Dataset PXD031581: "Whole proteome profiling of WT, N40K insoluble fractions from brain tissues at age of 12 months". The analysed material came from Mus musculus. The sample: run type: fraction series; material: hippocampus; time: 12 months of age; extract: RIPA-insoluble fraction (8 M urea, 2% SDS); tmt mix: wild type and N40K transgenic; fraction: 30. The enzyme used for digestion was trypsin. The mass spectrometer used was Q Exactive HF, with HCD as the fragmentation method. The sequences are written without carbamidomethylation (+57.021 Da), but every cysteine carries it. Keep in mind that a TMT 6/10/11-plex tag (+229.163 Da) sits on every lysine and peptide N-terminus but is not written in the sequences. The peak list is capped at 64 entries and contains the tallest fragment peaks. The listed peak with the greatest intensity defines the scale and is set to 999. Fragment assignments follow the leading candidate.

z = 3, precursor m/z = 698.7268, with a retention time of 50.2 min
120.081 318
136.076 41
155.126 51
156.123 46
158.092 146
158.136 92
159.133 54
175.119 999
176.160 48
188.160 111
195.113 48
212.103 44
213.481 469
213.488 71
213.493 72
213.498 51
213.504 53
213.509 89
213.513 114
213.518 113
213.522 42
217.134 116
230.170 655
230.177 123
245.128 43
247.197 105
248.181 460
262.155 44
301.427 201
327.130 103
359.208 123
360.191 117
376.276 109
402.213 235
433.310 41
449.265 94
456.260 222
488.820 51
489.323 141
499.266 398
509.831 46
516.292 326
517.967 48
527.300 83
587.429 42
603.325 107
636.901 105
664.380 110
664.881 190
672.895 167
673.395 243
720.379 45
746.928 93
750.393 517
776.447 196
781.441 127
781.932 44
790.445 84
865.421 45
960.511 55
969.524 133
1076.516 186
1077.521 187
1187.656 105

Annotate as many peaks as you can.
175.119 y1 | 516.292 y4 | 603.325 y5 | 750.393 y6 | 865.421 y7 | 1076.516 y9 | 587.429 b1 | 509.831 b4++ | 672.895 b7++ | 158.092 y1-NH3 | 402.213 y3-NH3 | 499.266 y4-NH3 | 664.380 b7-NH3++ | 327.130 PND internal | 120.081 Imm-F | 230.170 whole tag | 673.395 b7++ 13C | 1077.521 y9 13C

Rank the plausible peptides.
KFQRPNDFSPPFR
Conf.: confident, 99%

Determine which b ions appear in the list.
b1, b4 and b7.

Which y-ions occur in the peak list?
y1, y4, y5, y6, y7 and y9.

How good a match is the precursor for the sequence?
Computed m/z 698.7265, giving +0.5 ppm error.

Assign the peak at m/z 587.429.
m/z 587.429 represents b1, namely the first residue (K), charge 1+.